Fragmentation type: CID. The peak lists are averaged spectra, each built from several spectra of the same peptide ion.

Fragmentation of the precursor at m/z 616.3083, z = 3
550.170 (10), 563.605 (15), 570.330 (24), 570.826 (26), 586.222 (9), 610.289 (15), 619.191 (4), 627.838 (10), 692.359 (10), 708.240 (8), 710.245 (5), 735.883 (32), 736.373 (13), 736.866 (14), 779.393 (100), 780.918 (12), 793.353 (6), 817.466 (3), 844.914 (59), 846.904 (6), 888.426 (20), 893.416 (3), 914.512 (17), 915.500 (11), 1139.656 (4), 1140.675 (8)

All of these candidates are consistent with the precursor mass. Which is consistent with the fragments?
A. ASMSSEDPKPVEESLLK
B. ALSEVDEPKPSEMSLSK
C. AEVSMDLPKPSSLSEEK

Option: A; peptide: ASMSSEDPKPVEESLLK.

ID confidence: confident, 99%
Peaks accounted for: 817.466 is y7, 914.512 is y8, 1139.656 is y10, 570.330 is y10++, 627.838 is y11++, 692.359 is y12++, 735.883 is y13++, 779.393 is y14++, 844.914 is y15++, 563.605 is y15+++, 888.426 is y16++, 708.240 is b7, 610.289 is p-H2O+++, 570.826 is y10++ iso1, 736.373 is y13++ iso1, 736.866 is y13++ iso2, 915.500 is y8 iso1